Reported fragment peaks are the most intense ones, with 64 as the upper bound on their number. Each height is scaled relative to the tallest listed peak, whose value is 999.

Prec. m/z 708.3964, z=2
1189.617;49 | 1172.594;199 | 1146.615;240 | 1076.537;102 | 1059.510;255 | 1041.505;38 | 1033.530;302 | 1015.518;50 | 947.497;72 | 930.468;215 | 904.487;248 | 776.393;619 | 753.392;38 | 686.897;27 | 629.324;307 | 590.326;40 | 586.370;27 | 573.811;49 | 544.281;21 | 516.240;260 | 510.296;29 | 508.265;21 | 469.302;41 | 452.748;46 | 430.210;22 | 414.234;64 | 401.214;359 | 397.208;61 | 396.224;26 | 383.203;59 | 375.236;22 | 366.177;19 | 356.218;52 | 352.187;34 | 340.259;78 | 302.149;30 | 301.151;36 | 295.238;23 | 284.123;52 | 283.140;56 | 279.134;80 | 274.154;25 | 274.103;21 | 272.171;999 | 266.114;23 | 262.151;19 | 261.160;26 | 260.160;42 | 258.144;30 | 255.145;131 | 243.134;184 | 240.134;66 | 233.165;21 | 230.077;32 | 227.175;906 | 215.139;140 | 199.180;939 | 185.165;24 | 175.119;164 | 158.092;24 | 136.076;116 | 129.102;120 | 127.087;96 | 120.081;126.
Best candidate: LLIEK(carb)FIDEPR (90%)
Modified residues: carbamylation on K5
Mass error: -2.7 ppm
Matched intensity: 75%
Bond coverage: 9 of 10
Taxon: Salpingoeca rosetta
Measured neutral mass: 1414.778 Da
Annotated peaks:
* 175.12 = y1 +R
* 272.17 = y2 +P
* 401.21 = y3 +E
* 516.24 = y4 +D
* 629.32 = y5 +I
* 776.39 = y6 +F
* 947.50 = y7 +K(carb)
* 1076.54 = y8 +E
* 1189.62 = y9 +I
* 227.18 = b2 +LL
* 340.26 = b3 +I
* 469.30 = b4 +E
* 158.09 = y1-NH3
* 255.15 = y2-NH3
* 383.20 = y3-H2O
* 930.47 = y7-NH3
* 1059.51 = y8-NH3
* 1172.59 = y9-NH3
* 199.18 = a2
* 215.14 = internal-IE-CO
* 233.17 = internal-FI-CO
* 243.13 = internal-IE
* 261.16 = internal-FI
* 283.14 = internal-EK(carb)-H2O
* 301.15 = internal-EK(carb)
* 356.22 = internal-LIE
* 396.22 = internal-IEK(carb)-H2O
* 414.23 = internal-IEK(carb)
* 120.08 = immonium F

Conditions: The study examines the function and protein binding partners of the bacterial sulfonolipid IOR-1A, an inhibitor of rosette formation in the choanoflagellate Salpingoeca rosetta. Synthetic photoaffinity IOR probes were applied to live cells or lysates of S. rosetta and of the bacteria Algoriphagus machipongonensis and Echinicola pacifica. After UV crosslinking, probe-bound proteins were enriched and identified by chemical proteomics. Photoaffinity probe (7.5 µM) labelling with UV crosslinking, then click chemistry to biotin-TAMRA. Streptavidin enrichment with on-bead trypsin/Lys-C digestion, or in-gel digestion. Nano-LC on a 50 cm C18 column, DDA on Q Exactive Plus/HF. Enzymatic digestion was performed using trypsin.